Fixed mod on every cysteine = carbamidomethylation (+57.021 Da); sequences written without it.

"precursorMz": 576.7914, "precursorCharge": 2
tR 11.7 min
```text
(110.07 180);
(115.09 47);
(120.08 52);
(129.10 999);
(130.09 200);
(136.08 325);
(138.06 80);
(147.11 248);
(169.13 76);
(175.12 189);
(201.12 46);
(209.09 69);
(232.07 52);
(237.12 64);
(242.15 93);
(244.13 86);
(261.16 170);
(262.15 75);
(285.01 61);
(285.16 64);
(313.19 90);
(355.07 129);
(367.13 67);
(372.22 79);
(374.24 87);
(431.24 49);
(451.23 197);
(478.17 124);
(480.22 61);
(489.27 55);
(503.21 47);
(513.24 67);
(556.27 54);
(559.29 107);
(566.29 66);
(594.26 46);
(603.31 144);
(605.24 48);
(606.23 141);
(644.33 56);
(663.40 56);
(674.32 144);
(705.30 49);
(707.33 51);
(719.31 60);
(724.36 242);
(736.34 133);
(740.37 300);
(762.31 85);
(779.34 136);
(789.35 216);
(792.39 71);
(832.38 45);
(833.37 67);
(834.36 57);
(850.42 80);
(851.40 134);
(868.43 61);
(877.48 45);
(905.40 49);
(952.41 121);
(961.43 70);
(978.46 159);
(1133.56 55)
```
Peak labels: 110.07 H immonium, 129.10 a1, 130.09 y1-NH3, 147.11 y1, 244.13 y2-NH3, 261.16 y2, 285.16 b2, 367.13 internal HND, 374.24 y3, 480.22 internal HNDL, 489.27 y4, 603.31 y5, 740.37 y6, 779.34 b6, 850.42 y7-H2O, 851.40 y7-NH3, 868.43 y7
Rank 1: [Carbamyl]-IQQHNDLNK, very likely, 85%
Mods: carbamylation on the N-terminus
Molecular formula: C47H77N17O17
Source protein: Uncharacterized protein LOC102656594 (LOC102656594, A0A7M7GU45)
Protein positions: 61-69
Protein's organism: Apis mellifera
Order taken from the database: I1-Q2

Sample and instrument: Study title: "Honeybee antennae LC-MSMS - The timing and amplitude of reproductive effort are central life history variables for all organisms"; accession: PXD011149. Sample organism: Apis mellifera. The proteins were cleaved with trypsin. Run on Q Exactive.